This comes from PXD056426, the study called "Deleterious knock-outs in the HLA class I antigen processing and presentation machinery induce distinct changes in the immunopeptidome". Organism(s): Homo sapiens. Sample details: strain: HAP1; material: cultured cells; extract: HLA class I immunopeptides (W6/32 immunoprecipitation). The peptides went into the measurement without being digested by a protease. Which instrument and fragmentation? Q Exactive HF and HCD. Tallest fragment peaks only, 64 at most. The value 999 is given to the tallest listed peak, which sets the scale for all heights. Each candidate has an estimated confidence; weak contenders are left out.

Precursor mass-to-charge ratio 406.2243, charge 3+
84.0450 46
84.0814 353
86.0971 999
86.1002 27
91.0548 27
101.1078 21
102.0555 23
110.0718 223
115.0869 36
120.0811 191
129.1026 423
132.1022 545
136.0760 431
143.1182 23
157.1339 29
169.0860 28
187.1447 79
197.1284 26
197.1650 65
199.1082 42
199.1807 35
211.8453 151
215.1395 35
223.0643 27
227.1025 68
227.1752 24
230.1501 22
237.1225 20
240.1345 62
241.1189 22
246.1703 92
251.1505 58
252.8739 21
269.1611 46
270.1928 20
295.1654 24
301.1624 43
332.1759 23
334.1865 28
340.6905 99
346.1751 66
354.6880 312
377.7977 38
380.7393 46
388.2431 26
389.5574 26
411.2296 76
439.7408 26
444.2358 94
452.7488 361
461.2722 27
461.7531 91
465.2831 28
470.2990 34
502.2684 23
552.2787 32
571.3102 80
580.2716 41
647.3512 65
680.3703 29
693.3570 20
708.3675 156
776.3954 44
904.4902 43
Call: KEAELHLTYL, 99%
PTMs: none
Elemental formula: C56H89N13O17
Theoretical neutral mass: 1215.6499 Da
Mass error: +0.9 ppm
Intensity explained: 66%
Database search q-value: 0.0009
Protein: RING finger protein 214 (RNF214, Q8ND24)
Protein positions: 372-381
Precursor neutral mass: 1215.651 Da
Interpreted peaks: y1 (132.1022) | y2 (295.1654) | b5 (571.3102) | b6 (708.3675) | b6^2+ (354.6880) | b7^2+ (411.2296) | b8^2+ (461.7531) | b2-18 (240.1345) | b2-17 (241.1189) | b6-17^2+ (346.1751) | b8-18 (904.4902) | b8-18^2+ (452.7488) | a1 (101.1078) | a2 (230.1501) | a6 (680.3703) | LT-28 internal (187.1447) | LT-18 internal (197.1284) | LT internal (215.1395) | LH internal (251.1505) | LHLT internal (465.2831) | Imm-E-18 (84.0450) | Imm-K-17 (84.0814) | Imm-L/I (86.0971) | Imm-E (102.0555) | Imm-H (110.0718) | Imm-Y (136.0760)